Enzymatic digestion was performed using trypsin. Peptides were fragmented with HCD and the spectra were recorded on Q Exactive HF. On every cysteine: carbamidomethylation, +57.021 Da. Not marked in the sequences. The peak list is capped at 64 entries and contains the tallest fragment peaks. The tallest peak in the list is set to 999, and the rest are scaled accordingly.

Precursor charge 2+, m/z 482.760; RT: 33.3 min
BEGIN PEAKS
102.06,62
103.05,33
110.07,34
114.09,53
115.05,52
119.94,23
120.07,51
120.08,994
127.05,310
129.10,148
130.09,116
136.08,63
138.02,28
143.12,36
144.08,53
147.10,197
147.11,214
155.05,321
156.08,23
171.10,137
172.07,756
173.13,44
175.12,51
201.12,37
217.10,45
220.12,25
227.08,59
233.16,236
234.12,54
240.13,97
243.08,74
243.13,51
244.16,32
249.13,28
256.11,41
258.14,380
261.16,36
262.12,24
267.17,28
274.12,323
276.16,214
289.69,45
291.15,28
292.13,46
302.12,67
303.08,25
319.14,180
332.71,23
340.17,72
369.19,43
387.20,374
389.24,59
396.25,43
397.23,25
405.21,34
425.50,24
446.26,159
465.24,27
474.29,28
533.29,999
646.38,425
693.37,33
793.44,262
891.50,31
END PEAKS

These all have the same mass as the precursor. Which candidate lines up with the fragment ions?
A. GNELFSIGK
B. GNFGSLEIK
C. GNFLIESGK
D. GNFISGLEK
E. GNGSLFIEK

The answer is D, GNFISGLEK.

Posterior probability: 0.99
Fragment annotation: 147.11 (y(1)) | 276.16 (y(2)) | 389.24 (y(3)) | 446.26 (y(4)) | 533.29 (y(5)) | 646.38 (y(6)) | 793.44 (y(7)) | 397.23 (y(7)^2) | 172.07 (b(2)) | 319.14 (b(3)) | 129.10 (y(1)-H2O) | 130.09 (y(1)-NH3) | 258.14 (y(2)-H2O) | 155.05 (b(2)-NH3) | 302.12 (b(3)-NH3) | 144.08 (a(2)) | 291.15 (a(3)) | 173.13 (int(IS-CO)) | 201.12 (int(IS)) | 233.16 (int(FI-CO)) | 243.13 (int(LE)) | 261.16 (int(FI)) | 405.21 (int(FISG)) | 102.06 (immonium E) | 120.08 (immonium F)